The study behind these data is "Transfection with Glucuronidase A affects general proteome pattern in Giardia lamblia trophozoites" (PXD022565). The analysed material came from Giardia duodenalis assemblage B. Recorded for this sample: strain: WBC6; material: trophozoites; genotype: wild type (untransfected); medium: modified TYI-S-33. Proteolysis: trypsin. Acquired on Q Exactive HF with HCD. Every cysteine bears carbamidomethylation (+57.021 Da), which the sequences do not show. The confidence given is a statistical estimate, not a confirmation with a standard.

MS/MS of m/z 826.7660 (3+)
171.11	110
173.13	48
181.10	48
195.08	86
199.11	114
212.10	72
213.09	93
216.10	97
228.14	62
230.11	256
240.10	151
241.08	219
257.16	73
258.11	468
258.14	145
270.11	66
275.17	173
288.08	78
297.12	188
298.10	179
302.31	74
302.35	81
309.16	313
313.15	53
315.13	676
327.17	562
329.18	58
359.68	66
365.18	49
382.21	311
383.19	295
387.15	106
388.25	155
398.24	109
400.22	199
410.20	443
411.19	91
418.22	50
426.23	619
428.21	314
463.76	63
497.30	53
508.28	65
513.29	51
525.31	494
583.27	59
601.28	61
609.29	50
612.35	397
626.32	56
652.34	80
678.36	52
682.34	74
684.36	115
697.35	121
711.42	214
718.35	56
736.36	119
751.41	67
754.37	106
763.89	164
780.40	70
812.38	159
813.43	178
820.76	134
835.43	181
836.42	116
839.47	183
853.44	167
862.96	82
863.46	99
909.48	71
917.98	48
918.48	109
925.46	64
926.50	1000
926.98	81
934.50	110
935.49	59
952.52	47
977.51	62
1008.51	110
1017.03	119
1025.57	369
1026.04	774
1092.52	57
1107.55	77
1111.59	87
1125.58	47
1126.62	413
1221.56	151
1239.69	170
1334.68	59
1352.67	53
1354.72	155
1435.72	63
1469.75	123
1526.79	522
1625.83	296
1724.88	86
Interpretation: QEGLPTQVVGDDLTVSQVSHIQK
Certainty: 99%
Competing matches: none found
Mods: none
Chemical formula: C106H176N30O38
Explained intensity: 82%
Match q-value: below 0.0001
From protein: phosphopyruvate hydratase (QR46_0277, A0A132P053)
Measured neutral mass: 2477.276 Da
Order not shown by the fragments: Q1-E2, Q22-K23
Ions assigned:
275.17	y2
388.25	y3
525.31	y4
612.35	y5
711.42	y6
839.47	y7
926.50	y8
463.76	y8++
1025.57	y9
513.29	y9++
1126.62	y10
1239.69	y11
1354.72	y12
1469.75	y13
1526.79	y14
763.89	y14++
1625.83	y15
813.43	y15++
1724.88	y16
862.96	y16++
926.98	y17++
977.51	y18++
1026.04	y19++
258.11	b2
315.13	b3
428.21	b4
626.32	b6
754.37	b7
853.44	b8
952.52	b9
1352.67	b13
257.16	y2-H2O
258.14	y2-NH3
508.28	y4-NH3
909.48	y8-NH3
917.98	y17-H2O++
918.48	y17-NH3++
1017.03	y19-H2O++
240.10	b2-H2O
241.08	b2-NH3
297.12	b3-H2O
298.10	b3-NH3
410.20	b4-H2O
411.19	b4-NH3
609.29	b6-NH3
736.36	b7-H2O
835.43	b8-H2O
836.42	b8-NH3
934.50	b9-H2O
935.49	b9-NH3
1221.56	b12-H2O
1435.72	b14-H2O
230.11	a2
400.22	a4
820.76	p-H2O+++
171.11	internal GL
181.10	internal PT-H2O
199.11	internal PT
216.10	internal SQ
228.14	internal QV
288.08	internal GDD
309.16	internal PTQ-H2O
327.17	internal PTQ
329.18	internal TQV
387.15	internal VGDD
426.23	internal PTQV
863.46	y16++ 13C